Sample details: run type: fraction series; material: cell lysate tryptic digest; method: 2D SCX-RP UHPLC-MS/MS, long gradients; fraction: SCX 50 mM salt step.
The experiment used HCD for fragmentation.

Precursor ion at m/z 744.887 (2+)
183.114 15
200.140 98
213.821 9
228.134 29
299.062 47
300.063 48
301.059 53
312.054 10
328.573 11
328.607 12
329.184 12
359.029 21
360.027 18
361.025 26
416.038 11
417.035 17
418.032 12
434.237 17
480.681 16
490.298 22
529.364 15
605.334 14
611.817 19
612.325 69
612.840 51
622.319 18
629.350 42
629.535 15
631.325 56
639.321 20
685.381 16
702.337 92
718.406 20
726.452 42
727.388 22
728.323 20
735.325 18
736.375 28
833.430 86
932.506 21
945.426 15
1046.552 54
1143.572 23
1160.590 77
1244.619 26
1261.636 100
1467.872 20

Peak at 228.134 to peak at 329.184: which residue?
The separation is 101.050, consistent with threonine (T) at residue mass 101.048.

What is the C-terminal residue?
K, that is, lysine.

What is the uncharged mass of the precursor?
Computed: 1487.759 Da. Method: (m/z − 1.00728) × 2.

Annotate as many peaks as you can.
a2 200.140 | b2 228.134 | b3 329.184 | y4 490.298 | y5 605.334 | y11-H2O(2+) 622.319 | y11(2+) 631.325 | b6-NH3 639.321 | y6 718.406 | parent-NH3(2+) 736.375 | y7 833.430 | y8 932.506 | y9 1046.552 | y10-NH3 1143.572 | y10 1160.590 | y11-NH3 1244.619 | y11 1261.636

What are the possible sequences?
  NLTNNVDLDNTKK | 99%

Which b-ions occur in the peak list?
b2 and b3.